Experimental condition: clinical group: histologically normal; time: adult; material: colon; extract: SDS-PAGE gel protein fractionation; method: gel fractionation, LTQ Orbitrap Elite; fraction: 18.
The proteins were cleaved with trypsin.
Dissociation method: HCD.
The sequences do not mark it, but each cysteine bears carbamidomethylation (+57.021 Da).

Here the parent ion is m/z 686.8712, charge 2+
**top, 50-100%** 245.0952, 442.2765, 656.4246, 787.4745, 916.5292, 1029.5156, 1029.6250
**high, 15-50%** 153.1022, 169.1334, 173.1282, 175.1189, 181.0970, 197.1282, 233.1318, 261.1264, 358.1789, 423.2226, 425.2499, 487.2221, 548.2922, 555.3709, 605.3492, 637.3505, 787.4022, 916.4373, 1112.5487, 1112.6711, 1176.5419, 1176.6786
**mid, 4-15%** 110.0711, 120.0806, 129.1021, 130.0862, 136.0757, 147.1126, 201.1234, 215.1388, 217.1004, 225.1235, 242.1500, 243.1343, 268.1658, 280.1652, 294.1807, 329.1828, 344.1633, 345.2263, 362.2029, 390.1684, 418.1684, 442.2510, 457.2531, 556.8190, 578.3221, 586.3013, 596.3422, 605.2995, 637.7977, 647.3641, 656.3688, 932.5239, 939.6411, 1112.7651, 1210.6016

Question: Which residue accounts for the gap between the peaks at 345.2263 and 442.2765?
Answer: Observed difference: 97.0502. Matching residue: proline (P). Residue mass: 97.0528.

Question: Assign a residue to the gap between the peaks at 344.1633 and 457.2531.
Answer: Gap: 113.0898 | Match: leucine or isoleucine (L/I) | Residue mass: 113.0841

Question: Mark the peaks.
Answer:
m/z 175.1189: y1 +R
m/z 345.2263: y3 +GL
m/z 442.2765: y4 +P
m/z 555.3709: y5 +L
m/z 197.1282: b2 +VP
m/z 344.1633: b3 +M[+15.9949]
m/z 457.2531: b4 +L
m/z 586.3013: b5 +E
m/z 425.2499: y4-NH3
m/z 280.1652: b3-CH4SO
m/z 169.1334: a2

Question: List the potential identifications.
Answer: VPM[+15.9949]LEMTLPGLR
How sure: 98%

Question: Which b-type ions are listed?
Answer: b2, b3, b4 and b5.

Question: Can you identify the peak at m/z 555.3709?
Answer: Assignment for m/z 555.3709: y5, i.e. the last 5 residues (LPGLR), charge 1+.